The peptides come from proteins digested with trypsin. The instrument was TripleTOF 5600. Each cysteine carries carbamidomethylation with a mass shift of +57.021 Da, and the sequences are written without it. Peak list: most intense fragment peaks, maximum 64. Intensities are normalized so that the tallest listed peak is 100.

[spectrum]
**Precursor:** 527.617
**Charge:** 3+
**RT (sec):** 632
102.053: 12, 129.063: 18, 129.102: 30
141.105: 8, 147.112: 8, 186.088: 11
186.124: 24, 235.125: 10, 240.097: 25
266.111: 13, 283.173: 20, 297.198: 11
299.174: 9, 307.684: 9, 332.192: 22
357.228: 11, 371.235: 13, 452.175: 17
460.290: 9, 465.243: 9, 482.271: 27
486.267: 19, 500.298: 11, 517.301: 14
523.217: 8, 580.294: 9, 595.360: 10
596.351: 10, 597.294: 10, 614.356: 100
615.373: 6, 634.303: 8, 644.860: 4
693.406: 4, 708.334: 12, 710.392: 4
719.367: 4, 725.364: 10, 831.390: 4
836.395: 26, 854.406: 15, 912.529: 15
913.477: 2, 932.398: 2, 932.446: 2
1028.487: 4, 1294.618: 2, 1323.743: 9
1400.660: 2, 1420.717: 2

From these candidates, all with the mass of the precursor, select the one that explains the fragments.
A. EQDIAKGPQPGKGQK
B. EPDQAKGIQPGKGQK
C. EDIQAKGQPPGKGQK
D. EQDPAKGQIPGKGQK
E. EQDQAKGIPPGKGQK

Answer D: EQDPAKGQIPGKGQK. In terms of matched b and y ions, the counts are 7 for A, 7 for B, 6 for C, 9 for D and 7 for E.

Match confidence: high, 99%
Peak assignments: 614.356 y(6) | 129.102 y(1)-H2O | 482.271 PAKGQ internal | 836.395 b(8)-H2O | 240.097 b(2)-H2O | 186.124 KG internal | 332.192 y(3) | 452.175 b(4)-H2O | 854.406 b(8) | 912.529 y(9) | 517.301 y(5) | 708.334 b(7)-H2O | 186.088 GQ internal | 596.351 y(12)-NH3²⁺ | 460.290 y(4) | 299.174 y(6)-NH3²⁺ | 307.684 y(6)²⁺ | 1323.743 y(13) | 523.217 b(5)-H2O | 147.112 y(1)